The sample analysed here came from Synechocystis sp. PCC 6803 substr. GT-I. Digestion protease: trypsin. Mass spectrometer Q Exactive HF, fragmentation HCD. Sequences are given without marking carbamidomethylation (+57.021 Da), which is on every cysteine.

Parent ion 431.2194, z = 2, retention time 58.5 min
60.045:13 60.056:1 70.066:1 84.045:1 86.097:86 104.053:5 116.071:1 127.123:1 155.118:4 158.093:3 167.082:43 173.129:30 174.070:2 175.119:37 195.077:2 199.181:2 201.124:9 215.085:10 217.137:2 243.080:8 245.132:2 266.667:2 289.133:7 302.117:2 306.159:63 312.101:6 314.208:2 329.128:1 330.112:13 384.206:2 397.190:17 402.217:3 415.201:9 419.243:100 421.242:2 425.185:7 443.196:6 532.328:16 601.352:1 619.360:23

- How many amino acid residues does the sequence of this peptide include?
  A total of 7 residues.

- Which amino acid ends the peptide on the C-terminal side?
  Arginine (R)

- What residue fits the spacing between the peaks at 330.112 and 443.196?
  That is a gap of 113.084, so it matches leucine or isoleucine (L/I) (residue mass 113.084).

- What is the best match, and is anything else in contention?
  [Gln->pyro-Glu]-QMSLLMR
Confidence: high

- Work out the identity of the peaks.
  175.12 y1, 306.16 y2, 419.24 y3, 532.33 y4, 266.67 y4 2+, 619.36 y5, 243.08 b2, 330.11 b3, 443.20 b4, 158.09 y1-NH3, 289.13 y2-NH3, 402.22 y3-NH3, 601.35 y5-H2O, 312.10 b3-H2O, 425.19 b4-H2O, 84.05 a1, 215.09 a2, 302.12 a3, 415.20 a4, 173.13 int(SL-CO), 201.12 int(SL), 217.14 int(LM-CO), 245.13 int(LM), 314.21 int(SLL), 60.05 imm. S, 86.10 imm. L/I, 104.05 imm. M